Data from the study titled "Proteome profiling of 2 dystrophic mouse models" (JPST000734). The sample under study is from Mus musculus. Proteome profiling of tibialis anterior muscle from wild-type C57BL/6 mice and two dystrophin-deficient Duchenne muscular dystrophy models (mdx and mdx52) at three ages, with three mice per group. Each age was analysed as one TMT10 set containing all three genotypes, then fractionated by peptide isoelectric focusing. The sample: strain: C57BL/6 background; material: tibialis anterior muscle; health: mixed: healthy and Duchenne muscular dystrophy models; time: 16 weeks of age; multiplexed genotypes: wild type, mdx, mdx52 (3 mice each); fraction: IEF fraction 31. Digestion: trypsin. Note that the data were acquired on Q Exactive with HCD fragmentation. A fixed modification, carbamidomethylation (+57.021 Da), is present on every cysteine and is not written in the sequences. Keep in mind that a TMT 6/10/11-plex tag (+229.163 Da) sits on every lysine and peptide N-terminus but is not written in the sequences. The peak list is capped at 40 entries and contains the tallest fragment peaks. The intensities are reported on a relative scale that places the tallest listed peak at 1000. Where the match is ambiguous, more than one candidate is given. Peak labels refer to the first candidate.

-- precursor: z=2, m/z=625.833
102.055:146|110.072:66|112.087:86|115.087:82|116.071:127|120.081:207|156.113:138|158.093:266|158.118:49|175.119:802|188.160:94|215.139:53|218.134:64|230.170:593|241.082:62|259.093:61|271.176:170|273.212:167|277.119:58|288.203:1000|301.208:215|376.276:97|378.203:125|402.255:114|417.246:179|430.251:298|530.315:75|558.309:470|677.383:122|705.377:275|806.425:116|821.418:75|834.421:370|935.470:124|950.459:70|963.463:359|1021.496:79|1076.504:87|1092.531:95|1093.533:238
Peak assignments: 175.119 = y1 +R | 288.203 = y2 +L | 417.246 = y3 +E | 821.418 = y6 +QFE | 950.459 = y7 +E | 301.208 = b1 +A | 430.251 = b2 +E | 558.309 = b3 +Q | 705.377 = b4 +F | 834.421 = b5 +E | 963.463 = b6 +E | 158.093 = y1-NH3 | 271.176 = y2-NH3 | 273.212 = a1 | 402.255 = a2 | 530.315 = a3 | 677.383 = a4 | 806.425 = a5 | 935.470 = a6 | 241.082 = int. EE-H2O | 259.093 = int. EE | 277.119 = int. FE | 102.055 = imm. E | 112.087 = imm. R-NH3 | 120.081 = imm. F | 230.170 = tag ion
Call: AEQFEELR [very strong]
Modified residues: only the fixed ones
Theoretical neutral mass: 1249.6506 Da
Explained intensity: 82%
Backbone bonds with an ion: 7 of 7
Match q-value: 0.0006
Protein match: Nesprin-2 (Syne2, Q6ZWQ0)